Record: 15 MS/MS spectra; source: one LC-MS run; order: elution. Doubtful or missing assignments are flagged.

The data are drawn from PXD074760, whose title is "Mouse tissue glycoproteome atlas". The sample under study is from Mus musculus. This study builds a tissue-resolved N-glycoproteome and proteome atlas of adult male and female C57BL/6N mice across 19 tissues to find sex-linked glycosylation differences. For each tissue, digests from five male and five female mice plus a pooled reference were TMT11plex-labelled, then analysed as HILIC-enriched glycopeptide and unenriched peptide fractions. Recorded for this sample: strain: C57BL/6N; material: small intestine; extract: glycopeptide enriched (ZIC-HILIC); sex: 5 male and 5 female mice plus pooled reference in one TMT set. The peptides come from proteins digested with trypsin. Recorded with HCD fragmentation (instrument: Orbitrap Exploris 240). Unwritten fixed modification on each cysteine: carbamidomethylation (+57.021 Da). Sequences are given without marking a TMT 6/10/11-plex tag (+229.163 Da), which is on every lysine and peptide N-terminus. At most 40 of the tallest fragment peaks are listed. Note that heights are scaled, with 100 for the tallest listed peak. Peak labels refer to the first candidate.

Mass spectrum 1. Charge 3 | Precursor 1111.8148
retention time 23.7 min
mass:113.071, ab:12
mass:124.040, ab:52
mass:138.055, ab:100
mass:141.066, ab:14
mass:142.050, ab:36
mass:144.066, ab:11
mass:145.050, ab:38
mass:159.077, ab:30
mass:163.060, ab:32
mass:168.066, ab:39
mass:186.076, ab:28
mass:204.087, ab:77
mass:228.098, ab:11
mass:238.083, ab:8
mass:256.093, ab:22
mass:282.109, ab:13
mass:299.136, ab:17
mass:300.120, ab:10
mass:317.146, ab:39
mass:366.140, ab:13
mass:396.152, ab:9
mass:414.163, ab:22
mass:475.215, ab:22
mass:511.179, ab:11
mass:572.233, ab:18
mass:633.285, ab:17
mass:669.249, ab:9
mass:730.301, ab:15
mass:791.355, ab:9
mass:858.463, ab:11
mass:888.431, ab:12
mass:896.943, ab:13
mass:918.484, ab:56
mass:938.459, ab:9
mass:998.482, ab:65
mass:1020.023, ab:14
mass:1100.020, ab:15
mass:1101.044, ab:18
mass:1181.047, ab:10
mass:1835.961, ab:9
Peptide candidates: no peptide assigned

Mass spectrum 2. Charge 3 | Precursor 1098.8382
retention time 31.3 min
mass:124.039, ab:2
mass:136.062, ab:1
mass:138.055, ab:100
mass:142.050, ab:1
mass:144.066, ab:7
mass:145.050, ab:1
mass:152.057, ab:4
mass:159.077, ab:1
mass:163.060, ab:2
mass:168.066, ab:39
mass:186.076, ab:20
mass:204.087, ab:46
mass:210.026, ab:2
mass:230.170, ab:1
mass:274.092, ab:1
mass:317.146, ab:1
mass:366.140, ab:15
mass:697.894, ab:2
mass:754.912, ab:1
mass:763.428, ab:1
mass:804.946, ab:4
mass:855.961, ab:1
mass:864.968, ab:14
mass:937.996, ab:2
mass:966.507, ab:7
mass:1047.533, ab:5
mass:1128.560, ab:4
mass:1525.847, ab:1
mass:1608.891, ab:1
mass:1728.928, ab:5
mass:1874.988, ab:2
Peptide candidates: no confident match

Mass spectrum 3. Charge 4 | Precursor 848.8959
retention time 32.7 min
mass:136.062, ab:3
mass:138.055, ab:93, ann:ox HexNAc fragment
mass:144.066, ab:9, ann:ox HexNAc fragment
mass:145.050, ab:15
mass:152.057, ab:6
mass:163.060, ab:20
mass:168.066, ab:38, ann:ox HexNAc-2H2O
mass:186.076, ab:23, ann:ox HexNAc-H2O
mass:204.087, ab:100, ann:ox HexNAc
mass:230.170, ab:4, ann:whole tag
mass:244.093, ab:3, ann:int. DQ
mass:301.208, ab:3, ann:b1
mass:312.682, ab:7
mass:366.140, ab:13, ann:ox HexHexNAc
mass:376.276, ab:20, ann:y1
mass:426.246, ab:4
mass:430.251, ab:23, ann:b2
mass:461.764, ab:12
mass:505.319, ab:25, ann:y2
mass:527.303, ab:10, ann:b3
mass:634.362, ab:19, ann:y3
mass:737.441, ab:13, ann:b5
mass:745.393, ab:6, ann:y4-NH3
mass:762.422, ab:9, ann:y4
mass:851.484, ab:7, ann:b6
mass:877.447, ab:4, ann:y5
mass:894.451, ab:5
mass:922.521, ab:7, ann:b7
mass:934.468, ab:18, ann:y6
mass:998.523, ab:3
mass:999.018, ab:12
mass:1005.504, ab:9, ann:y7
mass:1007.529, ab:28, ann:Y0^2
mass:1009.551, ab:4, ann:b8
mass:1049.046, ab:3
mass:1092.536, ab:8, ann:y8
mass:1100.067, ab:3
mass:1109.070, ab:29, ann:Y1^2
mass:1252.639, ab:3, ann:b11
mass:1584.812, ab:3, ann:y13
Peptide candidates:
1) AEPPLNASAGDQEEK plus an N-glycan near 1379 Da; its composition is open [0.90]

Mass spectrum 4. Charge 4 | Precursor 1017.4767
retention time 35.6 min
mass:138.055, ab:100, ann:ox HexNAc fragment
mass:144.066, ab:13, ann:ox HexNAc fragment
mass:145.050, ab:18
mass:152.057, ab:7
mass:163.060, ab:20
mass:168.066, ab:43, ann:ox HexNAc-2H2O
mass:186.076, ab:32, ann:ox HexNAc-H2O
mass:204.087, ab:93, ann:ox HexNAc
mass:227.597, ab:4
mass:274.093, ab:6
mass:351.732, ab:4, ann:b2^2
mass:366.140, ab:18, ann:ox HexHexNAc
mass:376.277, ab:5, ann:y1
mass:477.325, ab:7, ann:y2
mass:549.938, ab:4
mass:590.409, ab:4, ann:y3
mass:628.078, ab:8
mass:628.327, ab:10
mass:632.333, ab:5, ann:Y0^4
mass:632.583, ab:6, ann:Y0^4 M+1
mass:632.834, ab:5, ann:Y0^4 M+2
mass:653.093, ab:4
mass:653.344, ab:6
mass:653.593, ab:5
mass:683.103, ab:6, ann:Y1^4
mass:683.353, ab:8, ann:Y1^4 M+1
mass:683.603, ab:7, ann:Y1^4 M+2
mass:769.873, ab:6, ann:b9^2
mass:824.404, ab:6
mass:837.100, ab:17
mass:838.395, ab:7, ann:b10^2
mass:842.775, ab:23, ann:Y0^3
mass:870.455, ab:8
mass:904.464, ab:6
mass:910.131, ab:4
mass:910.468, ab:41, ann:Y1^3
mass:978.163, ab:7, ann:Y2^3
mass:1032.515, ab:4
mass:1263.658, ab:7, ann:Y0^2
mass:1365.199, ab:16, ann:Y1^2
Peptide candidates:
1) KDTCAQECSHFNLTK, glycosylated (about 1541 Da of glycan, composition uncertain) [0.90]

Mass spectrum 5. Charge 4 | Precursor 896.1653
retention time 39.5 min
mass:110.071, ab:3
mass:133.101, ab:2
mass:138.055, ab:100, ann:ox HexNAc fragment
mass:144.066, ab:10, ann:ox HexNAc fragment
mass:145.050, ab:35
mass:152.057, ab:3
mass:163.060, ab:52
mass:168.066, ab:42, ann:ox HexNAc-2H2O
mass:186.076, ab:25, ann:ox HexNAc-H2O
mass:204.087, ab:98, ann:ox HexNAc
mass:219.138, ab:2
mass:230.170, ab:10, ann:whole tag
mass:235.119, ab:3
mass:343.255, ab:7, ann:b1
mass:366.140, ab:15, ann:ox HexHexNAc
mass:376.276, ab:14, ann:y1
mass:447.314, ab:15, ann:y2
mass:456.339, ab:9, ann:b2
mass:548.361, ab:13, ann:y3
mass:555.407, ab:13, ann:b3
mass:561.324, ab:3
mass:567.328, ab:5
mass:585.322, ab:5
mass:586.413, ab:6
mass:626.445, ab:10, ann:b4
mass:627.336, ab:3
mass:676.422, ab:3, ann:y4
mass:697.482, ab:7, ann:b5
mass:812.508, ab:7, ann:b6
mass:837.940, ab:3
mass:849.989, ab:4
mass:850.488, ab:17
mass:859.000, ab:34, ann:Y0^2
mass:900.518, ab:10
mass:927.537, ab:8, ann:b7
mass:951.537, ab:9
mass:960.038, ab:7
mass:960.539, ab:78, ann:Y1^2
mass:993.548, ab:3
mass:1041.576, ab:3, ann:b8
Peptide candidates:
1) LIVAADDN[Glycan:HexNAc2Hex9]QTAK [0.90]

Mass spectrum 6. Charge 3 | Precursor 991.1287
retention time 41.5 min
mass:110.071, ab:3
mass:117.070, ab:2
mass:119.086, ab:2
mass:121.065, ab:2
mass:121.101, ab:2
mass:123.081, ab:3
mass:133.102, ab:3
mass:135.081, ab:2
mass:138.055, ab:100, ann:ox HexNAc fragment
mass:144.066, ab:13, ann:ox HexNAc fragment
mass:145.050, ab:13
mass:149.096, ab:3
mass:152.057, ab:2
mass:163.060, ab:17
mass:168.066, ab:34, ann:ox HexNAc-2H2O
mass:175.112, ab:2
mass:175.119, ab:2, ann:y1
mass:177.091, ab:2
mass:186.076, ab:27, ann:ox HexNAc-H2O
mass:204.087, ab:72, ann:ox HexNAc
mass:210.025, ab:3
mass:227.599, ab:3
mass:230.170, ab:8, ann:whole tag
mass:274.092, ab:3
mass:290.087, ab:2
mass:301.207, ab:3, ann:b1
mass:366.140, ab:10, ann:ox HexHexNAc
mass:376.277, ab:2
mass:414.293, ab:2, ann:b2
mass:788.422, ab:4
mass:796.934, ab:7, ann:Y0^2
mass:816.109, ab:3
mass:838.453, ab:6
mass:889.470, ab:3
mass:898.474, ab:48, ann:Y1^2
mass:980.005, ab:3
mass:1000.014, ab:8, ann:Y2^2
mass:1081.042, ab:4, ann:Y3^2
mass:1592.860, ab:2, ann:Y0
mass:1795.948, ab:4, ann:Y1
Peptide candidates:
1) ALGYENATQALGR plus an N-glycan near 1379 Da; its composition is open [0.90]

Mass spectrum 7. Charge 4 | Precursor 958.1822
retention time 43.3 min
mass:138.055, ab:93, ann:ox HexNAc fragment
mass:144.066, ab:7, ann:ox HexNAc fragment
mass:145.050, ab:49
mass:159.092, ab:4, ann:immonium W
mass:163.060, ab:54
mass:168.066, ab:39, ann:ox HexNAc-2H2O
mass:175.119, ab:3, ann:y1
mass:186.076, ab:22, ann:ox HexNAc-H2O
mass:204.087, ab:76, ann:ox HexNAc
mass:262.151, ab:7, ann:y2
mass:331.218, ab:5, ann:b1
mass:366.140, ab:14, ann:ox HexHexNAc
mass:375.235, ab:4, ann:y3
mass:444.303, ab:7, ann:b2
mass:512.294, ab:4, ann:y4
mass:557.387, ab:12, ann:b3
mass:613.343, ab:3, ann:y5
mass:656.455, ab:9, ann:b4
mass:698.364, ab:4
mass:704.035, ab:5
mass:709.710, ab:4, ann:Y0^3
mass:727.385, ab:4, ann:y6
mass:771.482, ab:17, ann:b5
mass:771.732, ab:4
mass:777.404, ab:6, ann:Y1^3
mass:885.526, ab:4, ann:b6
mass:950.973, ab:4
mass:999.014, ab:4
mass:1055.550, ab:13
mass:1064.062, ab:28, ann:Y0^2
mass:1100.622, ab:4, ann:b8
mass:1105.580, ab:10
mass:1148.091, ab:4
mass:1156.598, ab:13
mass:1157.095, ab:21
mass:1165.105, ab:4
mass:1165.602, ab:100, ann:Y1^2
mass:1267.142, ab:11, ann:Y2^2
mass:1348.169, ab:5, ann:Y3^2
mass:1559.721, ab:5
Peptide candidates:
1) TILVDNNTWNNTHISR and an N-glycan of composition HexNAc2Hex8 (+1702.581 Da), position not fixed by the fragments [0.90]

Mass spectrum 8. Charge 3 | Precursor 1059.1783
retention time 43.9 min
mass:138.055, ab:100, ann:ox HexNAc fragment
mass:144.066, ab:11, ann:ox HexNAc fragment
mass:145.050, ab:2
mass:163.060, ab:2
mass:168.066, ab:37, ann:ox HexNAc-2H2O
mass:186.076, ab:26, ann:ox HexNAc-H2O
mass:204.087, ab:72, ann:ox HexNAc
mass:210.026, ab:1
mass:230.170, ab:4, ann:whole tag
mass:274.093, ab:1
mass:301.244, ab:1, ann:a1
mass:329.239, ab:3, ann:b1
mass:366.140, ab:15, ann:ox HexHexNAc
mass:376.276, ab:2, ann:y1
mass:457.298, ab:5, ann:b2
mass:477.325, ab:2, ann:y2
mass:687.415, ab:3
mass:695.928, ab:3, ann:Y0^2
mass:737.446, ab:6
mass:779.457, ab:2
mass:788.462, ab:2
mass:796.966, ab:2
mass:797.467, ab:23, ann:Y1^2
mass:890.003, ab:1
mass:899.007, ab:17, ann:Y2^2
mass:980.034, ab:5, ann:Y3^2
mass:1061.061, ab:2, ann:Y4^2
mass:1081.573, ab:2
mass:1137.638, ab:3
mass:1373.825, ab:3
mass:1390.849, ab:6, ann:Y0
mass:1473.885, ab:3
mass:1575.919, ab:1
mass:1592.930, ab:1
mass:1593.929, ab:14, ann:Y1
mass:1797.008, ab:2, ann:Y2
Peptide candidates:
1) VQPFNVTK with an N-glycan of about 1785 Da, composition not settled [0.90]

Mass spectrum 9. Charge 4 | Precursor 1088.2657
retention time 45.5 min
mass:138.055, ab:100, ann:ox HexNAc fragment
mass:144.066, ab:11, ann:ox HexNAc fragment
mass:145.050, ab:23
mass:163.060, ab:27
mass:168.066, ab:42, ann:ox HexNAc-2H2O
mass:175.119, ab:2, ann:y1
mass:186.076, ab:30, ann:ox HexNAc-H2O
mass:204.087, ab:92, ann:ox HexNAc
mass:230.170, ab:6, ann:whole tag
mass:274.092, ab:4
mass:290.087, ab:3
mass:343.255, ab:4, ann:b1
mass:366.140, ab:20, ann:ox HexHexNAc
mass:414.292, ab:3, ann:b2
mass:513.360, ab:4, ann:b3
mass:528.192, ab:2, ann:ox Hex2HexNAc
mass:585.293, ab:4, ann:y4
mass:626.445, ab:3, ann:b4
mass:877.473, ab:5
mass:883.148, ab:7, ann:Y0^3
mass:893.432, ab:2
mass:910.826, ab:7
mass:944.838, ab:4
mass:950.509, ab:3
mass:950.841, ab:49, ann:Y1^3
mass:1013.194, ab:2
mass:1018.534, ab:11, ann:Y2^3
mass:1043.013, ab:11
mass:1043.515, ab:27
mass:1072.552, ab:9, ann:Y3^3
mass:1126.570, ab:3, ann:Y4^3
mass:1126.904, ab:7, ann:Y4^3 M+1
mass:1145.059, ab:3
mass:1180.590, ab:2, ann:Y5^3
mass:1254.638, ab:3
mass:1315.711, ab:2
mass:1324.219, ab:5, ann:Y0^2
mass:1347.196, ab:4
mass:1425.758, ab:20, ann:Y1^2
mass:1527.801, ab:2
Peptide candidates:
1) IAVISGCKNTTSAAMVHCLR carrying about 1703 Da of N-glycan of unsettled composition [0.90]

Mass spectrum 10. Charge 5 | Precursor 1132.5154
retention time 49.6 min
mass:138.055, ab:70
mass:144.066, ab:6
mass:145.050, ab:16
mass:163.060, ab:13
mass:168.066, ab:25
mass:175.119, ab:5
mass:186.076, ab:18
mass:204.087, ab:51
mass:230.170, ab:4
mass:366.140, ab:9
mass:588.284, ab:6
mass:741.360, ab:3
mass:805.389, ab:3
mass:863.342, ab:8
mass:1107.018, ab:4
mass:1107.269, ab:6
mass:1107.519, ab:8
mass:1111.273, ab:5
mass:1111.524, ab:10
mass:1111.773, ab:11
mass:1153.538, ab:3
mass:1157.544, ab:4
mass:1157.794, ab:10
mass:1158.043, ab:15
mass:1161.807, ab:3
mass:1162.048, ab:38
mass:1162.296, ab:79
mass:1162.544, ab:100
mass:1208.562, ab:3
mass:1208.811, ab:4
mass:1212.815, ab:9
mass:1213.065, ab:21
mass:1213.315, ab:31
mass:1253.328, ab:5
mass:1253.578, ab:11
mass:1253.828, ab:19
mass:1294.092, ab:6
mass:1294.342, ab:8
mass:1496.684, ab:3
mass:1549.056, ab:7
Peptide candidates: unknown

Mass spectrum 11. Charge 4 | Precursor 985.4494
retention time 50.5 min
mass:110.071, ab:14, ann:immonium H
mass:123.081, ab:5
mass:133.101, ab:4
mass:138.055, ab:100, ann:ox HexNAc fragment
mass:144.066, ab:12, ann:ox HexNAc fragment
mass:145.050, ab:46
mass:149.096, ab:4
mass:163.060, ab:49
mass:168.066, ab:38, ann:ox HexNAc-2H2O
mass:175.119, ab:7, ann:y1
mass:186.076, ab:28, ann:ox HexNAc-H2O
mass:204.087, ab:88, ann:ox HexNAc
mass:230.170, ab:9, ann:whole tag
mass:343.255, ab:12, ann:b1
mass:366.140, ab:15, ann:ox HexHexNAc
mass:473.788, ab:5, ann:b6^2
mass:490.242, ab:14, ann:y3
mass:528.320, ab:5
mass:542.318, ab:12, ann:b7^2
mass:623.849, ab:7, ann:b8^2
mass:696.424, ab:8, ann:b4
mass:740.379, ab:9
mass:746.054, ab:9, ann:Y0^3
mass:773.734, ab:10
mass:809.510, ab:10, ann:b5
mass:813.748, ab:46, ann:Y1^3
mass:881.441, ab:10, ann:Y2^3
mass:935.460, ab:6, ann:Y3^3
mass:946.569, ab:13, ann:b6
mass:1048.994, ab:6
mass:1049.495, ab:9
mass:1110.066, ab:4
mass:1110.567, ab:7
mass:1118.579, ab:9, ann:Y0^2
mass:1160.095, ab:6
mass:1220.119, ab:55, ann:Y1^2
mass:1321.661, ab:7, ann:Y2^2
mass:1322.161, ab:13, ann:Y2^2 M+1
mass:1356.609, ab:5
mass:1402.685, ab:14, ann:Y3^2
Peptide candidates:
1) LPQQIHHYLNASDWER, glycosylated (about 1703 Da of glycan, composition uncertain) [0.90]

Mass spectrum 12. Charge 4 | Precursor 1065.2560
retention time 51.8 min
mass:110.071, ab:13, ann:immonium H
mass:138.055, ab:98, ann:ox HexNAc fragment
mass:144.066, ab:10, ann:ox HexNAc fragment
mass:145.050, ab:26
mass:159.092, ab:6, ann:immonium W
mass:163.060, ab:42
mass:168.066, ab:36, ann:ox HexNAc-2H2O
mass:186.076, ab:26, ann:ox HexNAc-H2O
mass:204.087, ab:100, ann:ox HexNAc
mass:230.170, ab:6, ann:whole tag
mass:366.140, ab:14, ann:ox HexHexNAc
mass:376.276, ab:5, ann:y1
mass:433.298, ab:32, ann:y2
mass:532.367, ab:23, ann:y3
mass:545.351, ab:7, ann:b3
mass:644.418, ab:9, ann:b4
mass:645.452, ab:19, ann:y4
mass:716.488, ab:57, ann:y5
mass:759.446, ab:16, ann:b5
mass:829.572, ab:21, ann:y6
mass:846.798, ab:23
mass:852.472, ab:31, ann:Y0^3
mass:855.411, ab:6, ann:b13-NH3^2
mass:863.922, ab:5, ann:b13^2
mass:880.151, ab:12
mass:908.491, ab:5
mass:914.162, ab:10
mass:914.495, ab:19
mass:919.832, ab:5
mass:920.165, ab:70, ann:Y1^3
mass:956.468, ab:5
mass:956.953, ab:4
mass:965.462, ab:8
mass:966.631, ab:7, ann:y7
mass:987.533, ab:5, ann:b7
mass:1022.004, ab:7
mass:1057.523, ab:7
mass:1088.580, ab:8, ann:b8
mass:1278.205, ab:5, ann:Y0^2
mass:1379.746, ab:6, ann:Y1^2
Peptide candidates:
1) TTLVDNNTWNNSHIALVGK, carrying an N-glycan of composition HexNAc2Hex8 (+1702.581 Da) at an undetermined site [0.90]

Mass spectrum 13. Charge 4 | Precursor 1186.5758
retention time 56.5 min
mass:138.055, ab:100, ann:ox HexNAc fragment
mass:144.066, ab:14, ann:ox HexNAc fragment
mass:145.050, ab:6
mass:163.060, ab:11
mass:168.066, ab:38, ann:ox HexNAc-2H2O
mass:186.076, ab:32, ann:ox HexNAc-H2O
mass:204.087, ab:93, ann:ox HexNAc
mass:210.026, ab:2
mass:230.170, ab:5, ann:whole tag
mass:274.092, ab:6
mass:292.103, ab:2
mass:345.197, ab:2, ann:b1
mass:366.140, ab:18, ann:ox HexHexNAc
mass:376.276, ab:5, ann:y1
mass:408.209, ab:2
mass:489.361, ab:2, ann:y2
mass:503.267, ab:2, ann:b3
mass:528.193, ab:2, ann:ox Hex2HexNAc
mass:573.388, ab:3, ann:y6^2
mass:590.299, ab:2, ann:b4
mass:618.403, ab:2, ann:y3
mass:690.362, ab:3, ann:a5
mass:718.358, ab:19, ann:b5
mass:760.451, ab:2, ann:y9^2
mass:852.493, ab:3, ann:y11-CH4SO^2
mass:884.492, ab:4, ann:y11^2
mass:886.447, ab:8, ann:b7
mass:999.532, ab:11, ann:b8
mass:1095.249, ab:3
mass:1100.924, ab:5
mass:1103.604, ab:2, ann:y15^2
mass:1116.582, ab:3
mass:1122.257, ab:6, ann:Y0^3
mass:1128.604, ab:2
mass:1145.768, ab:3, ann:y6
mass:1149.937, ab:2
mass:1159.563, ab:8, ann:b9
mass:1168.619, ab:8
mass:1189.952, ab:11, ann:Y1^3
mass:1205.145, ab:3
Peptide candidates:
1) DGTSQPAICPQNVTM[Oxidation]NMEGLKELK with an N-glycan of about 1379 Da, composition not settled [0.90]

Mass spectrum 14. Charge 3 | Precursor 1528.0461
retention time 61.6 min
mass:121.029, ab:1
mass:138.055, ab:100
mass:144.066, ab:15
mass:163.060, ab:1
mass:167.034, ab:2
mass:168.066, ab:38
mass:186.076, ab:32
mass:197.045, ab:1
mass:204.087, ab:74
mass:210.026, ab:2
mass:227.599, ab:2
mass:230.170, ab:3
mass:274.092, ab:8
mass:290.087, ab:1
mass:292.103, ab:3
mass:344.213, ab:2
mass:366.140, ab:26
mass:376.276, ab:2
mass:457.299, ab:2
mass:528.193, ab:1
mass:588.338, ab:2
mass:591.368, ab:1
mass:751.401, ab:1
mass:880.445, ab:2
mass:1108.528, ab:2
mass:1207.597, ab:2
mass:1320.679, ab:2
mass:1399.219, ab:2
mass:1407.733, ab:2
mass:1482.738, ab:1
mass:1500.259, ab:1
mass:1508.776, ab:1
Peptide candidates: unknown

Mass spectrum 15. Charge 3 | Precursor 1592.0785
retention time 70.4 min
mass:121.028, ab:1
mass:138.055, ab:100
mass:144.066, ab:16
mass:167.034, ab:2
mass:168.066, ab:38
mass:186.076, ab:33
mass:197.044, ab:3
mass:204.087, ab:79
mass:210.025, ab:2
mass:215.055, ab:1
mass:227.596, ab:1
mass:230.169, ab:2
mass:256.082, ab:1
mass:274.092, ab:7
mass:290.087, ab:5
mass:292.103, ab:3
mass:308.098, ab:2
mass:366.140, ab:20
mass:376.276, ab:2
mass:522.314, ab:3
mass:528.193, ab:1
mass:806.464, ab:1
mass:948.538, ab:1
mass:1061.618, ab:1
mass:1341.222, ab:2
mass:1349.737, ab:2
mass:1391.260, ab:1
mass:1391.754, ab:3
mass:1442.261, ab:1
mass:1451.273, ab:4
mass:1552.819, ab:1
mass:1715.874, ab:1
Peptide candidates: unknown